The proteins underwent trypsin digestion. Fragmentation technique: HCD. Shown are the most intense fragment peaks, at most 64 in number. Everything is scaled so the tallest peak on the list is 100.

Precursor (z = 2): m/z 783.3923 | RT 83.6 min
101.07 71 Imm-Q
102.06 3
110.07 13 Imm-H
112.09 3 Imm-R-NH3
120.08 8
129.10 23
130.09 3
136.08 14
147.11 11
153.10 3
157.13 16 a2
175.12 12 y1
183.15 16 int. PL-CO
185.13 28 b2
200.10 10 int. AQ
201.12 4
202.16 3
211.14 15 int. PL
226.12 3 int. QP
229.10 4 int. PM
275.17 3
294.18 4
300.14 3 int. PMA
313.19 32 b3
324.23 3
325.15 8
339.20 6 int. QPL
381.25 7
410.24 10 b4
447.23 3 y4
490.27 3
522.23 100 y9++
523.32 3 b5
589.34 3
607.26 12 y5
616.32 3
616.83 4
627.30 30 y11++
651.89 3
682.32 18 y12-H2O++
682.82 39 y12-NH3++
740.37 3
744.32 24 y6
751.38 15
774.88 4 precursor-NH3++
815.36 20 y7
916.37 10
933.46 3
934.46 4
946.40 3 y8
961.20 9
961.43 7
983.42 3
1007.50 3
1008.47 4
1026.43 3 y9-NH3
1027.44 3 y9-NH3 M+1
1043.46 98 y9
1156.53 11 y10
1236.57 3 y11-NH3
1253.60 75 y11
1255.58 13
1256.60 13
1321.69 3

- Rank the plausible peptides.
  LAQPLPMAHC(cam)ANSR
Confidence: 0.99
Alternatives: none

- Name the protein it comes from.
  E3 ubiquitin-protein transferase MAEA (MAEA, Q7L5Y9), residues 324 to 337.

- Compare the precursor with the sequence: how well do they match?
  Calc. m/z 783.3874, error +6.3 ppm.

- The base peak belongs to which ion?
  The peak at m/z 522.23 belongs to y9++, i.e. the last 9 residues (PMAHCANSR), charge 2+.

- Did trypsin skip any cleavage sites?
  The peptide contains none.